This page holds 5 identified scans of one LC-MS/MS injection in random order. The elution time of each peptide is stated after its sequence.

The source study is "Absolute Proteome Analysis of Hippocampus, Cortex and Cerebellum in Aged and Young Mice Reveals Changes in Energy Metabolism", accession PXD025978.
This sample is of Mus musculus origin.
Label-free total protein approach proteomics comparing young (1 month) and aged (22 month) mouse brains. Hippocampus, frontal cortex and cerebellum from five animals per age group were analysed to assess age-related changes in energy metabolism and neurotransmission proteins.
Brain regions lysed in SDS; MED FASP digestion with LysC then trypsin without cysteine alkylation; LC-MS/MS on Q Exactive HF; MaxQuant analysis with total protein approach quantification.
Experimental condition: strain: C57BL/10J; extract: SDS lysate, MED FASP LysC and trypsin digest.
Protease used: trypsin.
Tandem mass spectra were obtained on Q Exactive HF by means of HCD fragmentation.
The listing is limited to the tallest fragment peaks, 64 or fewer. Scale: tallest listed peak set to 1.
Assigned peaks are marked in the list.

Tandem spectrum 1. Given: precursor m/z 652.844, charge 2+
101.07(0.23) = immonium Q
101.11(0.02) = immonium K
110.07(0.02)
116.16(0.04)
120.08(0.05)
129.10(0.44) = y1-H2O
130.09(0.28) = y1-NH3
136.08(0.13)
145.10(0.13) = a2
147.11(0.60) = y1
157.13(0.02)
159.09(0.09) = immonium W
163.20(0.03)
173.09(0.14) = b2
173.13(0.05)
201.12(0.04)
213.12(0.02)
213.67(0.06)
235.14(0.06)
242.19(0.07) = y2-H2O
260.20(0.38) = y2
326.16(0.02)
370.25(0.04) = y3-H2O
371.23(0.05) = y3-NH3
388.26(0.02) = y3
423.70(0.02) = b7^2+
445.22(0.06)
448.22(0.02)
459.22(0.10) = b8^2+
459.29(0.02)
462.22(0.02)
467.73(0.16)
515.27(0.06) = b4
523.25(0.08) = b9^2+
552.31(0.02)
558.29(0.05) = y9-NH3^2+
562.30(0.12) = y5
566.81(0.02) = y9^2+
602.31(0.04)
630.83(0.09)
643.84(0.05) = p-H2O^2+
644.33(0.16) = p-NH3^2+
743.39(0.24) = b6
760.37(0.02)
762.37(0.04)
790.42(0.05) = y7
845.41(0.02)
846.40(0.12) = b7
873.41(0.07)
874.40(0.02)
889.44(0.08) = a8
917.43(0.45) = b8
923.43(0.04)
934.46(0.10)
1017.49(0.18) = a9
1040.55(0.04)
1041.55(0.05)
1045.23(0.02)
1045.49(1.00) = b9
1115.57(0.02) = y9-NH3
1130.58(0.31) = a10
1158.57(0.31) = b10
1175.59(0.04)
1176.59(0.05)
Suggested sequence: TAWRLDCAQLK
Reliability: 99%
Retention time: 64.7 min

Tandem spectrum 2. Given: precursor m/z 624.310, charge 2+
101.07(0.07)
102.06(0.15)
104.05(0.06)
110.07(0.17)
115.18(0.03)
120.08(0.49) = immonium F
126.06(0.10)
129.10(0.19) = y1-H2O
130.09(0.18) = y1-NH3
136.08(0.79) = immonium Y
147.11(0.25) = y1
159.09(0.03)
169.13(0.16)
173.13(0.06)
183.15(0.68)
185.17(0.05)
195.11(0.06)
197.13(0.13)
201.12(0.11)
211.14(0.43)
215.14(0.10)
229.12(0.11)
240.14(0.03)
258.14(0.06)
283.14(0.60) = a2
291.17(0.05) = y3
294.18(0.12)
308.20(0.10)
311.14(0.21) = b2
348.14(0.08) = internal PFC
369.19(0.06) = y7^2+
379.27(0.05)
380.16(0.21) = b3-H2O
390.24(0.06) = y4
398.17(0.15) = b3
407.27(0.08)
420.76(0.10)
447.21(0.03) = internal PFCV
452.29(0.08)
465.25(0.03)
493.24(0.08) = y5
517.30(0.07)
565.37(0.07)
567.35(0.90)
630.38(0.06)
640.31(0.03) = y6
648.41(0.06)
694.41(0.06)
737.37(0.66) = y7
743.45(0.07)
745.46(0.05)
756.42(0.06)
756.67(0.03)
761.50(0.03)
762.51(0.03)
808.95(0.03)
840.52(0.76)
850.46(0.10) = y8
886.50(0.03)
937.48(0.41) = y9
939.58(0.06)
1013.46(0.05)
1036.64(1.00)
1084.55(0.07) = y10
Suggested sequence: YFSLPFCVGSK
Reliability: 99%
Retention time: 101.6 min

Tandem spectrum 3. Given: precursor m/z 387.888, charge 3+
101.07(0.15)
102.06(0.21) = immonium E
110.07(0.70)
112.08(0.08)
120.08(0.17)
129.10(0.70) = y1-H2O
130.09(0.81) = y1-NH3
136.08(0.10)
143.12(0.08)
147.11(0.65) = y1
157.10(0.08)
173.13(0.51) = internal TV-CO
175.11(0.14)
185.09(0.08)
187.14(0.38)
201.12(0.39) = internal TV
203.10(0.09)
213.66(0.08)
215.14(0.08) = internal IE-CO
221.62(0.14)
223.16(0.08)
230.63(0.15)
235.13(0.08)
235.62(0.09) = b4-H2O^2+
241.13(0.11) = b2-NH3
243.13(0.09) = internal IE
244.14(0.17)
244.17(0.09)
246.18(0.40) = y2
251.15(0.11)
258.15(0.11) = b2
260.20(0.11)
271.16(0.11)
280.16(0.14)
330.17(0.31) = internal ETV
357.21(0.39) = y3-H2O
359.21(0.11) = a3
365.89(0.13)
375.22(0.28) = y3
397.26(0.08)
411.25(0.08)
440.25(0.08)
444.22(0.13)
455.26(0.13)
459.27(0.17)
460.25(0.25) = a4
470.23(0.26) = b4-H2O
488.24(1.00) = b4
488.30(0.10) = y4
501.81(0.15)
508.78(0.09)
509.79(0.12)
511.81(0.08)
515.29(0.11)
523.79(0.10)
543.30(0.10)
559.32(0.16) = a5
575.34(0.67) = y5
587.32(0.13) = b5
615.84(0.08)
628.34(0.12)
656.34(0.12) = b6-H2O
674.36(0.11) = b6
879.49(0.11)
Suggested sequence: TRETVSIEVK
Reliability: 99%
Retention time: 35.9 min

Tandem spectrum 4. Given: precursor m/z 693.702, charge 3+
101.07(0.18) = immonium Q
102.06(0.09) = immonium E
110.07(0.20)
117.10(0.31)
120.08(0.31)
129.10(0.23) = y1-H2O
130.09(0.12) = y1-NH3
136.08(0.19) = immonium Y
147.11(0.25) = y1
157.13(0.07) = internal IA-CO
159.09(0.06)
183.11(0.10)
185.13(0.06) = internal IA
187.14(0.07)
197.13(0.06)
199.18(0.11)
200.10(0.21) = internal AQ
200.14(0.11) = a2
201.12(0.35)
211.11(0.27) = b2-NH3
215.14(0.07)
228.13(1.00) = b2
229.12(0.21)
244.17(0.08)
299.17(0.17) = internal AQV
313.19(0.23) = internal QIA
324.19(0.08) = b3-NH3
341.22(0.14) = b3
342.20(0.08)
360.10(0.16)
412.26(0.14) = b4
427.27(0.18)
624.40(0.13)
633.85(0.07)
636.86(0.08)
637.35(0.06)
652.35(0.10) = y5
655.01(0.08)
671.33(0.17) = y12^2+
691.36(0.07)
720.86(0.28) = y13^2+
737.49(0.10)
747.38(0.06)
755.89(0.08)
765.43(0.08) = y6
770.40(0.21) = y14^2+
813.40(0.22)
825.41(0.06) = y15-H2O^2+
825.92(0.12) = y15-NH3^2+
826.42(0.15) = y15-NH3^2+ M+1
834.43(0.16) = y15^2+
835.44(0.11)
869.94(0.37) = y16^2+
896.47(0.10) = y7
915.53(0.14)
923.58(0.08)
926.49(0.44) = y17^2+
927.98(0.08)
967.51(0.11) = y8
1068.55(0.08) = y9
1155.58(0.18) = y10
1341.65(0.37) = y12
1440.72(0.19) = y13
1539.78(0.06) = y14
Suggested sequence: VQIAQVVGESTAMLREGYK
Reliability: 99%
Retention time: 92.3 min

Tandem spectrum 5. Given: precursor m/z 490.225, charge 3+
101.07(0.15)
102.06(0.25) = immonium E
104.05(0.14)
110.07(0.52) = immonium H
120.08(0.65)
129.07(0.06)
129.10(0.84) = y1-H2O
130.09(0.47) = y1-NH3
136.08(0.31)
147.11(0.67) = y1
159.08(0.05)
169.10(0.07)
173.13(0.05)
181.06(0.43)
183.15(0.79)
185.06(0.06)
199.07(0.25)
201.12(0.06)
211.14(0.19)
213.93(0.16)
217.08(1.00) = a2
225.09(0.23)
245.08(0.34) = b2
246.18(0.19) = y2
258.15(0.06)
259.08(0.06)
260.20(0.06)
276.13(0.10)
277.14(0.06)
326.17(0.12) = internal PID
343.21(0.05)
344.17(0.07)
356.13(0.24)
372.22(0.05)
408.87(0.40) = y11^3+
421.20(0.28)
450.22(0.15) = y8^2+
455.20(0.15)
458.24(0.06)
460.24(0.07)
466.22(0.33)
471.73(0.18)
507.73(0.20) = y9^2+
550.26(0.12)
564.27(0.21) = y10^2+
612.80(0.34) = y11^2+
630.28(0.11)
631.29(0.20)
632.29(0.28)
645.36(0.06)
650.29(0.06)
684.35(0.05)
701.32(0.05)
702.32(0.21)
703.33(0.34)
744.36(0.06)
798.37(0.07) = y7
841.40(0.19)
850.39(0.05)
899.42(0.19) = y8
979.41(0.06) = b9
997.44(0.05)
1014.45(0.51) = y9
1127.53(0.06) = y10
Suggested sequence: DEPIDTGNHDEVK
Reliability: 99%
Retention time: 31.0 min